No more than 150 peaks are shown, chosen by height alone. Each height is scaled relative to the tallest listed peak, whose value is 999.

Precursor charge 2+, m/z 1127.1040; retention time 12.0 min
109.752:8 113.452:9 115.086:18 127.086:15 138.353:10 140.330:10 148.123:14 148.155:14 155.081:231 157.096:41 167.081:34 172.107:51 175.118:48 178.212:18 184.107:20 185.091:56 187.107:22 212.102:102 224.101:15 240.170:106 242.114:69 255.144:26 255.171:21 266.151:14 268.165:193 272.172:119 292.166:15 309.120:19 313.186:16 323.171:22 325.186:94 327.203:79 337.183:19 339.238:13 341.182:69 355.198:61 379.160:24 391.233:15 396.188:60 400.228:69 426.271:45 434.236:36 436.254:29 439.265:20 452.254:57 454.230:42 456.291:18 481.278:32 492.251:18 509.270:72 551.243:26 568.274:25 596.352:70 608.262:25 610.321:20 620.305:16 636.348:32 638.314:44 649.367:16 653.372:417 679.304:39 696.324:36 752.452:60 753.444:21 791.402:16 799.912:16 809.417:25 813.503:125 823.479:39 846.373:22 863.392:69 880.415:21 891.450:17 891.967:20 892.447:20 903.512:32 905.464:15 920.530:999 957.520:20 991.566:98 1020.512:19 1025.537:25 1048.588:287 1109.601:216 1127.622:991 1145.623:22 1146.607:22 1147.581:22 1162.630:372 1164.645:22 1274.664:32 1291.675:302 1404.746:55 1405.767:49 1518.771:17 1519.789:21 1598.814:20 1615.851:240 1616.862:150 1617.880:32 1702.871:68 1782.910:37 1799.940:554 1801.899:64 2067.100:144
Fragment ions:
m/z 175.118: y1
m/z 272.172: y2
m/z 400.228: y3
m/z 596.352: y5
m/z 653.372: y6
m/z 823.479: y8
m/z 920.530: y9
m/z 991.566: y10
m/z 1048.588: y11
m/z 1162.630: y12
m/z 1291.675: y13
m/z 1404.746: y14
m/z 1615.851: y16
m/z 1702.871: y17
m/z 1799.940: y18
m/z 2067.100: y21
m/z 187.107: b2
m/z 341.182: b4
m/z 255.144: y2-17
m/z 636.348: y6-17
m/z 903.512: y9-17
m/z 1274.664: y13-17
m/z 1598.814: y16-17
m/z 799.912: y16-17^2+
m/z 1782.910: y18-17
m/z 891.967: y18-17^2+
m/z 1025.537: y21-17^2+
m/z 266.151: b3-18
m/z 323.171: b4-18
m/z 436.254: b5-18
m/z 313.186: a4
m/z 127.086: internal PG-28
m/z 155.081: internal PG
m/z 157.096: internal VG
m/z 167.081: internal SP-18
m/z 184.107: internal PN-28
m/z 185.091: internal SP
m/z 212.102: internal PN
m/z 224.101: internal SPG-18
m/z 242.114: internal SPG
m/z 268.165: internal PGL
m/z 325.186: internal PNL
m/z 355.198: internal SPGL
m/z 396.188: internal PSPN
m/z 454.230: internal PNLE
m/z 509.270: internal PSPNL
m/z 568.274: internal PNLEN
m/z 638.314: internal PSPNLE
m/z 1616.862: y16 isotope
Top hit: VSPGLPSPNLENGAPAVGPVQPR 0.99
Molecular formula: C99H161N29O31; Monoisotopic mass: 2252.1913 Da; Mass error: +0.9 ppm; Cleavages seen: 17 of 22; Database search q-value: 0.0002; Neutral mass: 2252.193 Da; Order taken from the database: V1-S2, P3-G4, P8-N9, A16-V17, P19-V20

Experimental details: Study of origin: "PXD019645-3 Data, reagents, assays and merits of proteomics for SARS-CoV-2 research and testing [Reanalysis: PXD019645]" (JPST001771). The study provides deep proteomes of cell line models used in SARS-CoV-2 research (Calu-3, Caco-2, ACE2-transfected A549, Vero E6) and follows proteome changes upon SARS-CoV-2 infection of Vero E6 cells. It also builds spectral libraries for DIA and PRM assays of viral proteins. Experimental condition: material: cells. enzyme=trypsin. These spectra were measured on Orbitrap Fusion Lumos.